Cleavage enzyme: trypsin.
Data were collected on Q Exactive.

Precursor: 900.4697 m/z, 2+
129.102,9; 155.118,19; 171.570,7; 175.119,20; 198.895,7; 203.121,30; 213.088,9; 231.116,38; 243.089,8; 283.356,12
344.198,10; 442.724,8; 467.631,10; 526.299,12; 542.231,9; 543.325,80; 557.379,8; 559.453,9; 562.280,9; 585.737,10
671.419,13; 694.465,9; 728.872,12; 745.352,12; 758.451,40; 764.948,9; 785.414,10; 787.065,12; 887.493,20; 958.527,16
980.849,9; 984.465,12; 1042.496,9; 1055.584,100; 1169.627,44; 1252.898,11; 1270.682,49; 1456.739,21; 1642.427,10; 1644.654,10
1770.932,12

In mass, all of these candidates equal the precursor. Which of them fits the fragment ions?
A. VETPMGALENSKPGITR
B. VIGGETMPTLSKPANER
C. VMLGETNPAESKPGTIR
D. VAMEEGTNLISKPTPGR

C, namely VMLGETNPAESKPGTIR. The matched b and y ions number 5 for A, 1 for B, 15 for C and 1 for D.

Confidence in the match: near certain, 99%
Fragment ions: {"y1": 175.119, "a2": 203.121, "b2": 231.116, "b3": 344.198, "y5-NH3": 526.299, "y5": 543.325, "y6": 671.419, "y14++": 728.872, "b7": 745.352, "y7": 758.451, "y15++": 785.414, "y8": 887.493, "y9": 958.527, "y10": 1055.584, "y11": 1169.627, "y12": 1270.682, "y14": 1456.739}